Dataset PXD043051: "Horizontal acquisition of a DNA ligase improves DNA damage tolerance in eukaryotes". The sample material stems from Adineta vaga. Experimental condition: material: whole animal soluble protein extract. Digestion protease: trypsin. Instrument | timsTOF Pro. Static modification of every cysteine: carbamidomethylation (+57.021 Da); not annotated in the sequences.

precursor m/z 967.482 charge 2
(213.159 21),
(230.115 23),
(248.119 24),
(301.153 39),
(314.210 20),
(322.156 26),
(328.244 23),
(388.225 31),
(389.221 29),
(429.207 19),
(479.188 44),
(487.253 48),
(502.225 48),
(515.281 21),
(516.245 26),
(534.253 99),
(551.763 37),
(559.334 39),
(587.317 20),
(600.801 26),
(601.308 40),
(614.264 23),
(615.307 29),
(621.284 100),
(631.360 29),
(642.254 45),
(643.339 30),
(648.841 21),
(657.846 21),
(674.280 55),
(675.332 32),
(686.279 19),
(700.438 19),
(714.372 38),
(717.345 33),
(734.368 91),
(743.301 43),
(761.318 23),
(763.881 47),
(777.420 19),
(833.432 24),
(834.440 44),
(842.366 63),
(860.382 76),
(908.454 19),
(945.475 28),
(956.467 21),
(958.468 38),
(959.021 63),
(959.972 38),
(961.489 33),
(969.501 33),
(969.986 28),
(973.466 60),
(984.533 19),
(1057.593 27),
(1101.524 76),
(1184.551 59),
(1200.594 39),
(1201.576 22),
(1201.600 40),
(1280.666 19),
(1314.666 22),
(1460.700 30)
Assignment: VGLDCESVIQVLSSGAAQT
Probability: 90%
Other candidates: none
Mods: only the fixed ones
Share of listed intensity explained: 45%
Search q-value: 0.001
Cleavage: one end was not made by the enzyme
Order not shown by the fragments: V1-E6, S14-T19
Fragment matches:
y6	534.253
y7	621.284
y8	734.368
y9	833.432
y10	961.489
b6	674.280
b7	761.318
b8	860.382
b9	973.466
b10	1101.524
b11	1200.594
y2-H2O	230.115
y3-H2O	301.153
y5-H2O	429.207
y6-H2O	516.245
y8-NH3	717.345
b7-H2O	743.301
b8-H2O	842.366
a9	945.475
prec-H2O++	958.468
int. VI	213.159
b11 M+1	1201.600